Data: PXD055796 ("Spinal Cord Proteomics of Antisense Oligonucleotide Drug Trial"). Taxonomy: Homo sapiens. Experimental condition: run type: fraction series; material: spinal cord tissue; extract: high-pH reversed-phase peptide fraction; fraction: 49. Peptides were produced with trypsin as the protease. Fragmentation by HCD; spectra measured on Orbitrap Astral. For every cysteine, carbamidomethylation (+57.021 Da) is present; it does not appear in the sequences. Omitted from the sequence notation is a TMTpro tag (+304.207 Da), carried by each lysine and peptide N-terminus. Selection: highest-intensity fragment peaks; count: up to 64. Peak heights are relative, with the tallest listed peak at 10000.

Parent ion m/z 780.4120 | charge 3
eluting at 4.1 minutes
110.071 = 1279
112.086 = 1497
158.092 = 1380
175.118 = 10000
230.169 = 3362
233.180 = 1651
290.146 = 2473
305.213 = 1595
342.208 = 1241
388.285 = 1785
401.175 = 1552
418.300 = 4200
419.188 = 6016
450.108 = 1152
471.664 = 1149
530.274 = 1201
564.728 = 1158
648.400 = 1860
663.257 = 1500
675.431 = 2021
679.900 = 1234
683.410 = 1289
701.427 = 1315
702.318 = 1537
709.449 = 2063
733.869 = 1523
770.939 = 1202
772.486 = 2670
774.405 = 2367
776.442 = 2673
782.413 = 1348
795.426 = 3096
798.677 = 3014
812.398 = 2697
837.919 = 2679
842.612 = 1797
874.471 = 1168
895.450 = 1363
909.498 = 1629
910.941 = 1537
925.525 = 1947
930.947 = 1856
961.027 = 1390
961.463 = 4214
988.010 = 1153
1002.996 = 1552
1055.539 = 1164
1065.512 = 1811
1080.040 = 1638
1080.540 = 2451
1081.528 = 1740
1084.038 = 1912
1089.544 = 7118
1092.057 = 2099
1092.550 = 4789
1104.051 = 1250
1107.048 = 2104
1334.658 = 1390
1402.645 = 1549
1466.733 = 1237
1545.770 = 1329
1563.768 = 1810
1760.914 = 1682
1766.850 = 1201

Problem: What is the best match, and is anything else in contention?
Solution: ITEQPLKEEEDEDR [99%]

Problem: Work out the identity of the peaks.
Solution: [(112.086, "imm. R-NH3"), (158.092, "y1-NH3"), (175.118, "y1"), (290.146, "y2"), (305.213, "intact tag"), (401.175, "y3-H2O"), (418.300, "b1"), (419.188, "y3"), (648.400, "b3"), (663.257, "y5"), (675.431, "int(LKE)"), (701.427, "b7-NH3^2"), (733.869, "y9^2"), (772.486, "int(PLKE)"), (774.405, "p-H2O^3"), (776.442, "b4"), (837.919, "y11-NH3^2"), (910.941, "y12^2"), (961.027, "b11^2"), (961.463, "y13^2"), (1466.733, "y9"), (1545.770, "y10-H2O"), (1563.768, "y10")]